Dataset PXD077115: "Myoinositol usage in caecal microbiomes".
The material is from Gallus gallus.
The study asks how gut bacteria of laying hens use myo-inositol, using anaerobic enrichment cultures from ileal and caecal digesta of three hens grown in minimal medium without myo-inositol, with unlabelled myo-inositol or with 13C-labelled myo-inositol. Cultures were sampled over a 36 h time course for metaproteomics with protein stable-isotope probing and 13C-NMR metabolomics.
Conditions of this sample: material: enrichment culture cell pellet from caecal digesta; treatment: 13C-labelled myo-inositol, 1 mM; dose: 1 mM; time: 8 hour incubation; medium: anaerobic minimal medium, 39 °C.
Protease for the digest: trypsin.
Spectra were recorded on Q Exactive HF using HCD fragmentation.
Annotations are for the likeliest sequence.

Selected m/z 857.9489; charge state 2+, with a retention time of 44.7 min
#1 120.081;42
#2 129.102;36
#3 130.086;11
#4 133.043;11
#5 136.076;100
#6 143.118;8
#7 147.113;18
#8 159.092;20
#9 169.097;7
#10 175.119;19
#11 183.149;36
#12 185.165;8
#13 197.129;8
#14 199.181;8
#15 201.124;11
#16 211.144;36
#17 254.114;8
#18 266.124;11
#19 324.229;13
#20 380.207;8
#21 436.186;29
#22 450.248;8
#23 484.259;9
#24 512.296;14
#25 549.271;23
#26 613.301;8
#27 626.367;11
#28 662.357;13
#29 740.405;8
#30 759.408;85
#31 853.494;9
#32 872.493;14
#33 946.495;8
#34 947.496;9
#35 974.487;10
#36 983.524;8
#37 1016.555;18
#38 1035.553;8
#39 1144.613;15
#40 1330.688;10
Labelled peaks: y1+ = 175.119, y4+ = 512.296, y6+ = 740.405, y7+ = 853.494, y8+ = 1016.555, y9+ = 1144.613, y10+ = 1330.688, b3-H2O+ = 254.114, int SPLW = 484.259, imm. Y = 136.076, imm. W = 159.092
Proposed sequence: SSPLWQYILDHSLR (confidence 98%)
Elemental formula: C79H119N21O22
Share of listed intensity explained: 31%
Species: Gallus gallus
Observed mass: 1713.883 Da